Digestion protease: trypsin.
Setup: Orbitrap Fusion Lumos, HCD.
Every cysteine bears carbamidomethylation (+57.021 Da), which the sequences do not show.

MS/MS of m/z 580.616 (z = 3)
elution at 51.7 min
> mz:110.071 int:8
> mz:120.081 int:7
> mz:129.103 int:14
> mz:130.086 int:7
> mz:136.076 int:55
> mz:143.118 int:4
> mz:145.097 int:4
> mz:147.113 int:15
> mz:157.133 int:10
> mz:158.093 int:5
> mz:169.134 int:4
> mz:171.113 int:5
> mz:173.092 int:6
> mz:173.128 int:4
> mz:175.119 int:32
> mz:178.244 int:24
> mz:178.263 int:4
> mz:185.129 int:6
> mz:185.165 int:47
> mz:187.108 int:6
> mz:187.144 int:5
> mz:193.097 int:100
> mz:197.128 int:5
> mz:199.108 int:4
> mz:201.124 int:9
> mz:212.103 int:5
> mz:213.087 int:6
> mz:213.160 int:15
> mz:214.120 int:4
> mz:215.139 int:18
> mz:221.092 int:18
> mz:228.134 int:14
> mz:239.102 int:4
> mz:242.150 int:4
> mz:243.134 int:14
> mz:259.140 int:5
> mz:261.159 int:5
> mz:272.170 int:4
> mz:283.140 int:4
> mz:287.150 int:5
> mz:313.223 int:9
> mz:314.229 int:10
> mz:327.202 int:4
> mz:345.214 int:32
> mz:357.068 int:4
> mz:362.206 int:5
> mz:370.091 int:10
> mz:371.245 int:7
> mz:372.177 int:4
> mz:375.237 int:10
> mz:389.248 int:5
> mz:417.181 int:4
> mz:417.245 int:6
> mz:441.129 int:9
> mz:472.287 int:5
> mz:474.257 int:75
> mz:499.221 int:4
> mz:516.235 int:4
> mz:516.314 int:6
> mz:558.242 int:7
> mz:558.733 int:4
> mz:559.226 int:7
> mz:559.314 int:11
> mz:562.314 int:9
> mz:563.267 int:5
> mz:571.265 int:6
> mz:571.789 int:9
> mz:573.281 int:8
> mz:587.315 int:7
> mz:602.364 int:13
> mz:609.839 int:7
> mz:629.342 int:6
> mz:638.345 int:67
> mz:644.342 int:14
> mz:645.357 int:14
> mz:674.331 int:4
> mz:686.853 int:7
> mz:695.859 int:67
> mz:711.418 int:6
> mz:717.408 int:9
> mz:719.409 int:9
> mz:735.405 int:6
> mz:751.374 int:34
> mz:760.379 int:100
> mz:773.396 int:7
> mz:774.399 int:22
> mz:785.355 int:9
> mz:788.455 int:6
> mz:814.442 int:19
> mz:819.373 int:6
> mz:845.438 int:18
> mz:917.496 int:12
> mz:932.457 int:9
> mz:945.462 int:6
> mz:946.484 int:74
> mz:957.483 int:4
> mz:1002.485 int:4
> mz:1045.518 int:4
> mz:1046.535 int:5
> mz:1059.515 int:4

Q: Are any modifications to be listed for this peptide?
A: No, nothing to report.

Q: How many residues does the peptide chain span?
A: The peptide is 15 residues long.

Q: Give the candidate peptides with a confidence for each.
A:
* GYEDGTFRPDNVITR, probability 99%

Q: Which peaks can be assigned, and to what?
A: 175.119 y1 | 389.248 y3 | 602.364 y5 | 814.442 y7 | 559.314 y9^2 | 609.839 y10^2 | 638.345 y11^2 | 695.859 y12^2 | 760.379 y13^2 | 221.092 b2 | 158.093 y1-NH3 | 259.140 y2-NH3 | 629.342 y11-H2O^2 | 686.853 y12-H2O^2 | 751.374 y13-H2O^2 | 193.097 a2 | 187.144 internal-IT-CO | 197.128 internal-IT-H2O | 213.087 internal-PD | 214.120 internal-NV | 215.139 internal-IT | 327.202 internal-NVI | 120.081 Imm-F | 136.076 Imm-Y
Looks chimeric with: VITAEEVIER [z=2] - 213.160 b2 | 417.245 y3 | 516.314 y4 | 645.357 y5 | 774.399 y6 | 845.438 y7 | 946.484 y8